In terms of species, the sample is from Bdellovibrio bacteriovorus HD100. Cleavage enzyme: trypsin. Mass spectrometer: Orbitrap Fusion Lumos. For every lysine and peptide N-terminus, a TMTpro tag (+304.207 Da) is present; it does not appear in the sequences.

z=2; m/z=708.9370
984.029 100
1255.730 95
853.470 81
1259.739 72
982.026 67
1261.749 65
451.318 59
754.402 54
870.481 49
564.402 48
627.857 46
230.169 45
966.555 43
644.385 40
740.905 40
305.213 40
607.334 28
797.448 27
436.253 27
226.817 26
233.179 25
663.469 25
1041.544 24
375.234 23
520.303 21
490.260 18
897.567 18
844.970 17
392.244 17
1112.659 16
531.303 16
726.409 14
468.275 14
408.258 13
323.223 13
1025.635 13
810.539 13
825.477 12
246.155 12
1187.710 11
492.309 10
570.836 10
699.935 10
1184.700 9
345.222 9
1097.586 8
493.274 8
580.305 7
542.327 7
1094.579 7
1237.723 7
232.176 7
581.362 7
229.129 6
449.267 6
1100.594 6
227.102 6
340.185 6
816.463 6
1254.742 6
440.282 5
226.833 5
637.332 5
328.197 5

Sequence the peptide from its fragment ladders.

At charge 2+, a precursor m/z of 708.9370 gives a neutral mass of 1415.859 Da.

y ladder from the C-terminus, baseline water + proton = 19.018:
y1 451.318: +432.300 = K(+304.21)
y2 564.402: +113.084 = L/I
y3 663.469: +99.067 = V
y4 810.539: +147.070 = F
y5 897.567: +87.028 = S
y ion 1025.635: +128.068 = a gap that could be Q, or A + G
The whole peptide (MH+) lies 391.23 above the last y ion, matching S with the terminal +304.21

b ions: N-terminus first, starting mass one proton (1.007):
b1 392.244: +391.237 = S with the terminal +304.21
b2 449.267: +57.023 = G
b3 520.303: +71.036 = A
b4 607.334: +87.031 = S
b5 754.402: +147.068 = F
b6 853.470: +99.068 = V
b7 966.555: +113.085 = L/I
Spacing between the final b ion and MH+ minus water: 432.30 = K(+304.21)

The peptide SGASFVLK is the match, with a theoretical mass of 1415.863 Da. Telling L from I takes more than these masses.

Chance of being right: 0.99
Ions assigned: 451.318: y1, 564.402: y2, 663.469: y3, 810.539: y4, 897.567: y5, 1025.635: y7, 392.244: b1, 449.267: b2, 520.303: b3, 607.334: b4, 754.402: b5, 853.470: b6, 966.555: b7, 440.282: y5-H2O^2+, 492.309: a3, 726.409: a5, 825.477: a6, 699.935: precursor-H2O^2+, 305.213: cleaved tag